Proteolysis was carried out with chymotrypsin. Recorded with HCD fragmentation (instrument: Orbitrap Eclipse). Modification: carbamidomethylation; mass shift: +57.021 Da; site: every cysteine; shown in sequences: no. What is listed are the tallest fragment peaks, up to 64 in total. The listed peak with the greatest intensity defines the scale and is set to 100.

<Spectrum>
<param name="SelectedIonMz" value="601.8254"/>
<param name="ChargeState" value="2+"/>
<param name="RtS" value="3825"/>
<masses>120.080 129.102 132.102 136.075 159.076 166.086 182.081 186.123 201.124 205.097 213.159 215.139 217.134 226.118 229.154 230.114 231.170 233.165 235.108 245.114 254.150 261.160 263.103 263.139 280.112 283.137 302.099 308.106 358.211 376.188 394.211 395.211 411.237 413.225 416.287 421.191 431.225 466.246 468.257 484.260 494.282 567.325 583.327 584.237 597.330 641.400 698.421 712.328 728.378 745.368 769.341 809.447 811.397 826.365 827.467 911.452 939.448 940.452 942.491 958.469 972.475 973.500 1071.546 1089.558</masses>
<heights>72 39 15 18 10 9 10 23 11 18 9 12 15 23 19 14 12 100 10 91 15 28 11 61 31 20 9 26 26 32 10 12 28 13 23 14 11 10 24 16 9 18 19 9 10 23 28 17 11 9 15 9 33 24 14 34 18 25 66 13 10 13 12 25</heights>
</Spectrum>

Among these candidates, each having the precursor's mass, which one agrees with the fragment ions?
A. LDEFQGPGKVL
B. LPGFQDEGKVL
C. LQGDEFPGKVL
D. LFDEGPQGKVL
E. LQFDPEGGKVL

Best fit: D

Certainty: 0.99
Identified fragments: 120.08 (F immonium) | 132.10 (y1) | 213.16 (y2-H2O) | 231.17 (y2) | 233.17 (a2) | 261.16 (b2) | 302.10 (int DEG) | 376.19 (b3) | 411.24 (int PQGK) | 416.29 (y4) | 641.40 (y6) | 698.42 (y7) | 809.45 (y8-H2O) | 826.37 (b8-H2O) | 827.47 (y8) | 942.49 (y9) | 972.48 (b9) | 1071.55 (b10) | 1089.56 (y10)